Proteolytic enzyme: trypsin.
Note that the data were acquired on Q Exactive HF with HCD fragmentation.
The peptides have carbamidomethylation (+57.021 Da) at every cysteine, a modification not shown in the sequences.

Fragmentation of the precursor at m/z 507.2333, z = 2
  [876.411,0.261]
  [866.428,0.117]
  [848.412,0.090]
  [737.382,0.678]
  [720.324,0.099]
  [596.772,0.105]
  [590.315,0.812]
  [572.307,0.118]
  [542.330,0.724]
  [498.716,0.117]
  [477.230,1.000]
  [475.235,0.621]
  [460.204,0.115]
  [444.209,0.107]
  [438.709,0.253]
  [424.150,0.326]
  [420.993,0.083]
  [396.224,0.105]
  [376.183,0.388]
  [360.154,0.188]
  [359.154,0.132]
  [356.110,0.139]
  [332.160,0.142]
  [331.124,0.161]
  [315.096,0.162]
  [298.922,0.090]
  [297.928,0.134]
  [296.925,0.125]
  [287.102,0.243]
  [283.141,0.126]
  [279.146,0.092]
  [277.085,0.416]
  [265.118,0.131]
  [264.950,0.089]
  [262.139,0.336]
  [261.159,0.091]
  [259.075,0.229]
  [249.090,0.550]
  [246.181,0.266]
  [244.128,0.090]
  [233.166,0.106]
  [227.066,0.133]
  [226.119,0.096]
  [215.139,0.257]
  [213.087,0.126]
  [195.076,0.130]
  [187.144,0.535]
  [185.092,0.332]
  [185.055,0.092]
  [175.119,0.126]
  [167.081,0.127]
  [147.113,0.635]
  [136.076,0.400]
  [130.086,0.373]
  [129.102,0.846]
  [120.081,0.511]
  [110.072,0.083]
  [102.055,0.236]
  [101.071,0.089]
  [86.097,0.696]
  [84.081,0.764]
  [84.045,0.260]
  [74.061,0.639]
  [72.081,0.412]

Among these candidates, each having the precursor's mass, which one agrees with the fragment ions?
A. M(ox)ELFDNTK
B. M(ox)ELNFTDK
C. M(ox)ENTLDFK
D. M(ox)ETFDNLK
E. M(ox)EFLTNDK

M(ox)EFLTNDK, labeled E. Matched b and y ions by option: 5 for A, 5 for B, 4 for C, 4 for D and 9 for E.

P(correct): 0.99
Identified fragments: 74.061 (imm(T)); 84.045 (imm(E-H2O)); 84.081 (imm(K-NH3)); 86.097 (imm(L/I)); 102.055 (imm(E)); 120.081 (imm(F)); 129.102 (y1-H2O); 130.086 (y1-NH3); 147.113 (y1); 187.144 (int(LT-CO)); 213.087 (b2-CH4SO); 215.139 (int(LT)); 233.166 (int(FL-CO)); 244.128 (y2-H2O); 249.090 (a2); 259.075 (b2-H2O); 261.159 (int(FL)); 262.139 (y2); 277.085 (b2); 331.124 (int(TND)); 359.154 (y3-NH3); 360.154 (b3-CH4SO); 376.183 (y3); 424.150 (b3); 444.209 (int(LTND)); 460.204 (y4-NH3); 475.235 (p-CH4SO^2); 477.230 (y4); 498.716 (p-NH3^2); 572.307 (y5-H2O); 590.315 (y5); 737.382 (y6); 848.412 (y7-H2O); 866.428 (y7)